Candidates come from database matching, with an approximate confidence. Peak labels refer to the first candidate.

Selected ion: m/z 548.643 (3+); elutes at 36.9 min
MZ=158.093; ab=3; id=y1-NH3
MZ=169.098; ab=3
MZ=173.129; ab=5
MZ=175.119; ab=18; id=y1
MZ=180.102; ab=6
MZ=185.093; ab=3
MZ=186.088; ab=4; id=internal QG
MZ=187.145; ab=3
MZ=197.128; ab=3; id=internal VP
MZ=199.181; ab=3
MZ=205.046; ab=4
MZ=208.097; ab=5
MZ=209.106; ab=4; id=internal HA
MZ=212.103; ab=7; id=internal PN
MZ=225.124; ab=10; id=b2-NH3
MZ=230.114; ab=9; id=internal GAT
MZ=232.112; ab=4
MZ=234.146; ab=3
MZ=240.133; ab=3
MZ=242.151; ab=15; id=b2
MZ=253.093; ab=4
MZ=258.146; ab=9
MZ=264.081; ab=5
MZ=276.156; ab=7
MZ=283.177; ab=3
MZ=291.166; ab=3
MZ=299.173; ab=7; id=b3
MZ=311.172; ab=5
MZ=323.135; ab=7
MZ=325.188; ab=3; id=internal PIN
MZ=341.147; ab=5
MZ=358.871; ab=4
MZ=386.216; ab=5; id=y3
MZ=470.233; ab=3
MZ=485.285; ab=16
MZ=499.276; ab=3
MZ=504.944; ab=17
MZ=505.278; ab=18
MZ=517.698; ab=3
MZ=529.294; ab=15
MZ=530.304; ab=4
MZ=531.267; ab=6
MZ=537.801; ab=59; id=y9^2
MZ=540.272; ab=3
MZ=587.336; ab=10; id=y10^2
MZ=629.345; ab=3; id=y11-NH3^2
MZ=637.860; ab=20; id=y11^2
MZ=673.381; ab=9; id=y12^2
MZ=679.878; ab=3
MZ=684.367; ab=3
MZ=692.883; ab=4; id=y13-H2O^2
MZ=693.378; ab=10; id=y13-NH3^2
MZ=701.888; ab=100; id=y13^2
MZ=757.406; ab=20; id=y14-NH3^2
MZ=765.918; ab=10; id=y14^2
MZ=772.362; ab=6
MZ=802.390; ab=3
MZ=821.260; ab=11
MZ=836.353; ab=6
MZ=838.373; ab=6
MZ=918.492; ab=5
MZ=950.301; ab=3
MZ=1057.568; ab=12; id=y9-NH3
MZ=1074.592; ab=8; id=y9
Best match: IQGATVPINHARPNR
ID confidence: 99%
PTMs: none
Monoisotopic mass: 1642.9016 Da
Intensity explained: 61%
Cleavages seen: 8 of 14
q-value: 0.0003
From protein: 10-formyltetrahydrofolate dehydrogenase (A0A8R2M4A7)
Residues: 564-578
Species: Bombyx mori
Neutral mass: 1642.907 Da
Order taken from the database: P7-R12, P13-N14

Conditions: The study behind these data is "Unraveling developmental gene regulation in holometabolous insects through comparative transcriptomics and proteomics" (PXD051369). Origin (species): Bombyx mori. The sample: material: whole animal; time: pupa, day 3 post-pupation; stage: pupa. The digestion used trypsin. The fragmentation method was HCD, and the measurements were made on Orbitrap Exploris 480.